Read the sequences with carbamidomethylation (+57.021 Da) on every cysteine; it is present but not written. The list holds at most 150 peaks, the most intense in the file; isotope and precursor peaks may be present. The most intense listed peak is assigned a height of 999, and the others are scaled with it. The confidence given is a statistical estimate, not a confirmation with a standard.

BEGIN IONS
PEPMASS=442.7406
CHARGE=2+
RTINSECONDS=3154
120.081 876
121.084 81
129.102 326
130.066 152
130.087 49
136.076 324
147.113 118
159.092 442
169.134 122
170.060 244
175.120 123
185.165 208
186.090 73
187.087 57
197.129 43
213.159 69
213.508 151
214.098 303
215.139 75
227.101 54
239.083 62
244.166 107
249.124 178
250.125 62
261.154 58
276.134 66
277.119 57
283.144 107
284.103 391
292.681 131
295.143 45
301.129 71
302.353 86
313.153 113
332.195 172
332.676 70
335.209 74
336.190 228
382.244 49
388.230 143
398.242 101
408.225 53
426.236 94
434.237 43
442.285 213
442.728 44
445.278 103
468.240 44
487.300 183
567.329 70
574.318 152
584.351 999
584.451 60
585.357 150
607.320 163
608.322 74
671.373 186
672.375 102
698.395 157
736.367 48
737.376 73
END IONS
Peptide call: WNPVVNR (prob. 99%)
PTMs: none | Chemical formula: C40H61N13O10 | Precursor mass error: +0.2 ppm | Share of listed intensity explained: 31% | Bond coverage: 5 of 6 | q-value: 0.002 | Taxon: Saccharomyces cerevisiae | Precursor neutral mass: 883.467 Da | Specificity: one end was not made by the enzyme | Order taken from the database: V5-N6
Peak identities: [(159.092, "immonium W"), (175.120, "y1"), (284.103, "b2-NH3"), (292.681, "y5²⁺"), (301.129, "b2"), (388.230, "y3"), (487.300, "y4"), (567.329, "y5-NH3"), (584.351, "y5"), (585.357, "y5 M+1"), (698.395, "y6")]

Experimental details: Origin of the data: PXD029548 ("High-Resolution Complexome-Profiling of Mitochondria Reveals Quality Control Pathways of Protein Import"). Sampled organism(s): Saccharomyces cerevisiae. Sample conditions: material: isolated mitochondria; extract: digitonin-solubilised protein complexes, blue native gel slice; fraction: gel slice 113. The proteins were cleaved with trypsin. MS instrument: Orbitrap Exploris 480.